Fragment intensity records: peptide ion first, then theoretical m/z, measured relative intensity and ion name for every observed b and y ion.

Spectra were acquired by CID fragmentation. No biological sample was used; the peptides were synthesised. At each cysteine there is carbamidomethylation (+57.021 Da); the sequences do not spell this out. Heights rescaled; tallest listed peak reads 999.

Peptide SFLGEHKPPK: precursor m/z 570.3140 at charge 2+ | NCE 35
235.108:200 = b2+
244.166:140 = y2+
303.690:40 = y5++
341.218:839 = y3+
348.192:60 = b3+
396.722:80 = y7++
405.213:20 = b4+
448.735:20 = b8++
453.264:470 = y8++
469.313:150 = y4+
497.261:70 = b9++
526.798:60 = y9++
534.256:70 = b5+
606.372:180 = y5+
671.315:250 = b6+
735.415:70 = y6+
792.436:440 = y7+
799.410:999 = b7+
896.462:70 = b8+
905.520:170 = y8+
993.515:50 = b9+

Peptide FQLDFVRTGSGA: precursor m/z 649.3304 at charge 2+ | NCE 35
234.108:20 = y3+
276.134:430 = b2+
389.218:130 = b3+
392.178:80 = y5+
453.745:10 = b7++
455.225:10 = y9++
504.245:110 = b4+
511.767:20 = y10++
532.780:60 = b9++
548.279:500 = y6+
575.796:100 = y11++
576.296:250 = b10++
604.807:120 = b11++
750.382:220 = b6+
794.416:280 = y8+
906.483:200 = b7+
909.442:549 = y9+
1007.531:60 = b8+
1022.527:999 = y10+
1064.552:90 = b9+
1151.584:20 = b10+

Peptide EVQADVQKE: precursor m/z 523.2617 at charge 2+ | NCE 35
148.060:39 = y1+
229.118:66 = b2+
252.145:66 = y4++
276.155:486 = y2+
345.177:79 = y6++
357.177:92 = b3+
404.214:381 = y3+
409.206:289 = y7++
428.214:105 = b4+
449.735:408 = b8++
458.740:250 = y8++
503.282:999 = y4+
543.241:145 = b5+
618.309:855 = y5+
642.309:421 = b6+
689.346:631 = y6+
770.368:223 = b7+
817.405:355 = y7+
898.463:223 = b8+
916.473:26 = y8+

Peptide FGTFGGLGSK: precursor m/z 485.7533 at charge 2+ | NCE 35
205.097:325 = b2+
231.140:50 = y5++
234.145:50 = y2+
259.650:100 = y6++
291.166:200 = y3+
306.145:450 = b3+
333.184:75 = y7++
383.708:275 = y8++
404.250:75 = y4+
453.213:150 = b4+
461.272:225 = y5+
510.235:50 = b5+
518.293:999 = y6+
665.362:999 = y7+
680.340:75 = b7+
766.409:674 = y8+
823.431:300 = y9+
824.394:200 = b9+

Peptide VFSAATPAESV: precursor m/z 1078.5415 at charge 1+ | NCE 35
334.176:10 = b3+
502.251:999 = y5+
577.298:70 = b6+
603.298:180 = y6+
745.373:120 = y8+
832.405:90 = y9+
874.430:410 = b9+
961.463:599 = b10+
979.473:220 = y10+

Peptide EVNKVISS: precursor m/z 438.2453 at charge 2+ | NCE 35
193.082:999 = y2+
229.118:77 = b2+
306.166:154 = y3+
324.190:77 = y6++
343.161:58 = b3+
373.724:19 = y7++
385.724:115 = b7++
405.234:211 = y4+
471.256:38 = b4+
533.329:96 = y5+
570.325:38 = b5+
647.372:250 = y6+
683.409:307 = b6+
770.441:96 = b7+

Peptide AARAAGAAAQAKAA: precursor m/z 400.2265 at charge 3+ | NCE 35
143.081:90 = b2+
244.645:20 = y5++
280.164:40 = y6++
285.161:20 = b7++
289.187:10 = y3+
320.680:50 = b8++
356.198:90 = b9++
360.224:60 = y4+
370.220:20 = b4+
379.711:30 = y9++
415.230:10 = y10++
420.228:50 = b10++
455.746:20 = b11++
488.283:70 = y5+
519.794:20 = b12++
528.799:999 = y12++
555.312:30 = b13++
559.320:20 = y6+
564.318:70 = y13++
569.315:20 = b7+
640.353:40 = b8+
711.390:10 = b9+

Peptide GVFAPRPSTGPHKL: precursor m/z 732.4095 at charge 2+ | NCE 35
304.166:80 = b3+
375.203:40 = b4+
472.255:10 = b5+
496.785:40 = y9++
545.312:999 = y10++
580.830:140 = y11++
654.365:130 = y12++
703.899:20 = y13++
992.564:120 = y9+
1089.616:500 = y10+
1160.653:20 = y11+
1307.722:10 = y12+

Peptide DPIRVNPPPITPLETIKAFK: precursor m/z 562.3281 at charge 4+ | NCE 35
213.087:21 = b2+
326.171:21 = b3+
348.195:140 = b6++
349.546:11 = y9+++
354.226:11 = y6++
365.218:11 = y3+
396.722:118 = b7++
445.248:118 = b8++
453.275:21 = y12+++
475.289:21 = y8++
482.272:32 = b4+
485.625:129 = y13+++
493.313:32 = y4+
523.816:107 = y9++
550.317:107 = b10++
574.340:43 = y10++
581.341:32 = b5+
600.840:21 = b11++
606.397:11 = y5+
628.031:21 = b17+++
630.882:75 = y11++
641.047:172 = y17+++
649.367:107 = b12++
651.710:21 = b18+++
678.742:183 = y18+++
679.408:999 = y12++
695.383:301 = b6+
700.733:21 = b19+++
705.909:32 = b13++
707.445:32 = y6+
711.093:43 = y19+++
727.935:483 = y13++
770.430:21 = b14++
776.461:204 = y14++
792.436:21 = b7+
833.482:11 = y15++
1046.625:11 = y9+

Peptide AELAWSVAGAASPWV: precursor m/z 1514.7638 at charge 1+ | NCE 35
658.320:50 = b6+
687.346:60 = y7+
757.388:50 = b7+
758.383:150 = y8+
828.425:60 = b8+
857.452:30 = y9+
885.446:40 = b9+
944.484:100 = y10+
956.484:200 = b10+
1027.521:310 = b11+
1114.553:999 = b12+
1130.563:90 = y11+
1201.600:30 = y12+
1211.605:20 = b13+
1314.684:10 = y13+
1397.685:240 = b14+